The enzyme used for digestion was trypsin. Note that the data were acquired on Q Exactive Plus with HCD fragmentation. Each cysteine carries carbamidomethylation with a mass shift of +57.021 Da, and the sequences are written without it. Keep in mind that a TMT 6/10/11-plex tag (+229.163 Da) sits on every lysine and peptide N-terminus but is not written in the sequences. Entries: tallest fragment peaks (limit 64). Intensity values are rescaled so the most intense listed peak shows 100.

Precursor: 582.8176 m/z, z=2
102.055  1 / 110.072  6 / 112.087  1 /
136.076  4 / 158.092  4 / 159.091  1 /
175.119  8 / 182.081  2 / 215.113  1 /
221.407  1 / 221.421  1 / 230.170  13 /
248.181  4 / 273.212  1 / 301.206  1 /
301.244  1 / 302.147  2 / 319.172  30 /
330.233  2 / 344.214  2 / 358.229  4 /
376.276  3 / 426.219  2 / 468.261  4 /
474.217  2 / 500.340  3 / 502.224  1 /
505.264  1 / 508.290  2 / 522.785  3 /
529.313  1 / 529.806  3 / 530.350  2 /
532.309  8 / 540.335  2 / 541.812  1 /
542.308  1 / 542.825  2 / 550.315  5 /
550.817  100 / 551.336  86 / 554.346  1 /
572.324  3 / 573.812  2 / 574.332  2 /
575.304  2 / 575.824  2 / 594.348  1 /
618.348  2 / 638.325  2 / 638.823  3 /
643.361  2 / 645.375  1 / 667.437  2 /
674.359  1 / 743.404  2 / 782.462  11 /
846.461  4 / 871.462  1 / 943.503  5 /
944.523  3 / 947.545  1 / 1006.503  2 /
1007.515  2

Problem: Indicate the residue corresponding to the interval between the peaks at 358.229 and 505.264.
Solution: Observed 147.035, residue mass 147.035, matched to methionine (M) with oxidation.

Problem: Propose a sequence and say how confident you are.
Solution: QM[Oxidation]IIDSGR - 0.99

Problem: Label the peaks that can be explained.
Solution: 550.817 is parent-CH4SO^2 | 319.172 is y3 | 230.170 is whole tag | 782.462 is b5-CH4SO | 175.119 is y1 | 846.461 is b5 | 158.092 is y1-NH3 | 358.229 is b1 | 330.233 is a1 | 302.147 is y3-NH3 | 743.404 is y7-CH4SO | 667.437 is b4-CH4SO | 573.812 is parent-H2O^2 | 618.348 is b3 | 112.087 is imm R-NH3 | 554.346 is b3-CH4SO | 215.113 is y2-NH3 | 505.264 is b2